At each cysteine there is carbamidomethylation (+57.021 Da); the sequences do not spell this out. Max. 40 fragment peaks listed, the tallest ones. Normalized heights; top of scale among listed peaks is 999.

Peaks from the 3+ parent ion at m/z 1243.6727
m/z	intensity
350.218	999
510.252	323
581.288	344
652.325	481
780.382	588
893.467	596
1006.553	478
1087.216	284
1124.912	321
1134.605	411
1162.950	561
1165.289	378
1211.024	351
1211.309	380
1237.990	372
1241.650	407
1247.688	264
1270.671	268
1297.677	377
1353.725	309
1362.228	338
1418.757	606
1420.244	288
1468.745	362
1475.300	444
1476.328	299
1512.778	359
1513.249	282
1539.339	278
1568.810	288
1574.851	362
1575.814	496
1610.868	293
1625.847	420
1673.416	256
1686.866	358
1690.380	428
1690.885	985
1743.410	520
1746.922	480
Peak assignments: 1241.650 -> y21²⁺, 1362.228 -> y23²⁺ +QL, 1418.757 -> y24²⁺ +L, 1475.300 -> y25²⁺ +L, 1539.339 -> y26²⁺ +Q, 1574.851 -> y27²⁺ +A, 1690.380 -> y29²⁺ +CA, 1746.922 -> y30²⁺ +L, 350.218 -> b3 +VHL, 510.252 -> b4 +C, 581.288 -> b5 +A, 652.325 -> b6 +A, 780.382 -> b7 +Q, 893.467 -> b8 +L, 1006.553 -> b9 +L, 1134.605 -> b10 +Q, 1247.688 -> b11 +L, 1686.866 -> b29²⁺, 1743.410 -> b30²⁺ +I, 1353.725 -> y23-NH3²⁺, 1237.990 -> precursor-NH3³⁺, 1690.885 -> y29²⁺+i
Interpretation: VHLCAAQLLQLTNLEHDVYERLTNLQEGIIPK - 0.90
Modified residues: only the fixed ones | Elemental formula: C165H270N46O50S | Error: +6.5 ppm | Cleavages seen: 12 of 31 | From protein: Histone deacetylase complex subunit SAP130 (SAP130, Q9H0E3) | Position in protein: 948-979 | Measured neutral mass: 3727.996 Da

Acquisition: The origin of the sample is Homo sapiens. Proteins were subjected to digestion with trypsin. Fragmentation was carried out by HCD.